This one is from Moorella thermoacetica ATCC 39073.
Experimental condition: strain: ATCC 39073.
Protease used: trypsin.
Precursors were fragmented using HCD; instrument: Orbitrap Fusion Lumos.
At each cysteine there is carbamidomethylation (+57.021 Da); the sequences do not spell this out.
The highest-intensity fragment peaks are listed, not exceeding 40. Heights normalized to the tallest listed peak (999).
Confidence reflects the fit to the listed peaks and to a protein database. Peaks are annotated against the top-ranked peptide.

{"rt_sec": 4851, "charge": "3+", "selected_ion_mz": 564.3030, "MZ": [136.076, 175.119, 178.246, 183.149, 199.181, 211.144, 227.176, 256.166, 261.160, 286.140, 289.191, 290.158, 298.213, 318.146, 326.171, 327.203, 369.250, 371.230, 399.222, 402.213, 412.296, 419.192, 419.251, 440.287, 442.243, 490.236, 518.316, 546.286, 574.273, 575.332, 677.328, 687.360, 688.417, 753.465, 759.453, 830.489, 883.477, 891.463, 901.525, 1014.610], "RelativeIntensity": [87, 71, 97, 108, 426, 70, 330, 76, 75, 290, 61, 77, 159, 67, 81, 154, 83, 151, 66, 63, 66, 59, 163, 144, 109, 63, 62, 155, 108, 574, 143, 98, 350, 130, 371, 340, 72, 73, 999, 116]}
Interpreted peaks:
- 442.24: b8-H2O++
- 546.29: y6
- 574.27: b5
- 677.33: y7
- 687.36: b6
- 883.48: b8-H2O
- 891.46: y9
Top hit: HAHEVILTIMAAAEGK [0.90]
Chemical formula: C74H123N21O22S
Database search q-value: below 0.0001
Neutral mass: 1689.887 Da
Order taken from the database: H1-V5, T8-I9, A11-K16
Probable second peptide in the scan: ILAAALGVPFR (2+, m/z 564.35): y1 175.12, b2 227.18, b3 298.21, b4 369.25, b5 440.29, y5 575.33, y6 688.42, y7 759.45, y8 830.49, y9 901.53, y10 1014.61